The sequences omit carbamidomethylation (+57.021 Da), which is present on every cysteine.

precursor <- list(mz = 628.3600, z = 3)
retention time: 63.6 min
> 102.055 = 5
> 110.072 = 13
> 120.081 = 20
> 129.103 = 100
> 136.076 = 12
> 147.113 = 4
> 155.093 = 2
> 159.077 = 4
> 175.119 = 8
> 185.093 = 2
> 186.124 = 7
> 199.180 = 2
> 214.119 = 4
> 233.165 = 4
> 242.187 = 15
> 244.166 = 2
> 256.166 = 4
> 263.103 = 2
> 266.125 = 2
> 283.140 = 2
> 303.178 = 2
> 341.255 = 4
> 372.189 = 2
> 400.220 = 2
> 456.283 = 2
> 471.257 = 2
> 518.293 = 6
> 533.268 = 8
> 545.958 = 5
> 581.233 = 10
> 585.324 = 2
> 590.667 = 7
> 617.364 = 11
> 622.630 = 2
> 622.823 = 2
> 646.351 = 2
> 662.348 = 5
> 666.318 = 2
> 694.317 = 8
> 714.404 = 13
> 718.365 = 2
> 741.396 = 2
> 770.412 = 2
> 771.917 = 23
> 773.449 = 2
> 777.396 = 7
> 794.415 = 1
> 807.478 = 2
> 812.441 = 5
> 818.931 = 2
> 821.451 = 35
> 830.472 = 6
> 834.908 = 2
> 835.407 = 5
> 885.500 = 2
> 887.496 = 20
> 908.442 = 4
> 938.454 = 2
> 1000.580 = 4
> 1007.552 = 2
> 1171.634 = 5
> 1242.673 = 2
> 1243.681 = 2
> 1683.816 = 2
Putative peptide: IKVN(+0.98)GKAGNLGGGVVTIER, probability 99%
Mods: deamidation on N4; Theoretical neutral mass: 1882.0636 Da; Precursor error: -2.9 ppm; From protein: Large ribosomal subunit protein eL22 (RPL22, P35268); Observed mass: 1882.058 Da
Annotation:
102.055  immonium E
175.119  y1
214.119  internal-GGV
242.187  b2
256.166  internal-GVV
341.255  b3
372.189  internal-N(+0.98)GKA
400.220  y3-NH3
456.283  b4
518.293  y4
590.667  y18+++
617.364  y5
714.404  y15++
771.917  y16++
773.449  y7
812.441  y17-H2O++
821.451  y17++
830.472  y8
885.500  y18++
887.496  y9
1000.580  y10
1171.634  y12
1242.673  y13
1243.681  y13 M+1

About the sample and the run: Derived from Homo sapiens. Proteolysis was carried out with trypsin. Fragmentation method: HCD.